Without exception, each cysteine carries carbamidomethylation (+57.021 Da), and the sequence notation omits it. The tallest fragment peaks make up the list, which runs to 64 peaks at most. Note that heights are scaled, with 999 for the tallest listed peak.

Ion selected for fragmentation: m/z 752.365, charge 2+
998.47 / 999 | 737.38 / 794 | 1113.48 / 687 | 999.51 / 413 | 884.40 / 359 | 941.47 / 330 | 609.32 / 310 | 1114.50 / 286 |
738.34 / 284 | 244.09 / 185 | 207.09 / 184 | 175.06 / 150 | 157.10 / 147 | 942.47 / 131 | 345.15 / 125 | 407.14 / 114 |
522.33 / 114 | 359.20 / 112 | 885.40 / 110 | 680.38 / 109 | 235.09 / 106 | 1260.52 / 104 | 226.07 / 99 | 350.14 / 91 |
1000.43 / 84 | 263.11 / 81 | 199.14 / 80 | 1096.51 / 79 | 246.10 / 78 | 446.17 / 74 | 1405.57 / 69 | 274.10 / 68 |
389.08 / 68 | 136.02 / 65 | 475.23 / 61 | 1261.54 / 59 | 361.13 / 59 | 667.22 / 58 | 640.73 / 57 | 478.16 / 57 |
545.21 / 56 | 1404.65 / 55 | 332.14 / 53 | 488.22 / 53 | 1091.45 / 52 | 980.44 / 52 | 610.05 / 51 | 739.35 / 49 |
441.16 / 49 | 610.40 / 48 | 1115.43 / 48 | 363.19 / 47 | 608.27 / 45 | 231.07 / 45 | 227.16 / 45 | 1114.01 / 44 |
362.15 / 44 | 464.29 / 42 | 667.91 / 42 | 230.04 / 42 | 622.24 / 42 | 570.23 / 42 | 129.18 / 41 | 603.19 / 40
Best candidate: VGSFDGGFGASYLAR 0.99
Mods: none; Calculated monoisotopic mass: 1502.7154 Da; Matched intensity: 71%; Backbone bonds with an ion: 14 of 14; From protein: 1,4-dihydroxy-2-naphthoyl-CoA synthase (menB, Q10XC8); Measured neutral mass: 1502.715 Da
Explained peaks: [(129.18, "a2"), (136.02, "immonium Y"), (157.10, "b2"), (175.06, "y1"), (226.07, "b3-H2O"), (244.09, "b3"), (246.10, "y2"), (359.20, "y3"), (363.19, "a4"), (478.16, "a5"), (488.22, "b5-H2O"), (522.33, "y4"), (545.21, "b6-H2O"), (603.19, "b7-NH3"), (609.32, "y5"), (680.38, "y6"), (737.38, "y7"), (738.34, "y7 isotope"), (884.40, "y8"), (885.40, "y8 isotope"), (941.47, "y9"), (942.47, "y9 isotope"), (980.44, "y10-H2O"), (998.47, "y10"), (999.51, "y10 isotope"), (1096.51, "y11-NH3"), (1113.48, "y11"), (1260.52, "y12"), (1261.54, "y12 isotope"), (1404.65, "y14")]

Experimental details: Sample from Trichodesmium erythraeum IMS101. Conditions of this sample: strain: IMS101. Protease used: trypsin. MS/MS acquired on Orbitrap Fusion. Fragments were measured at unit resolution, so match them within 0.5 m/z.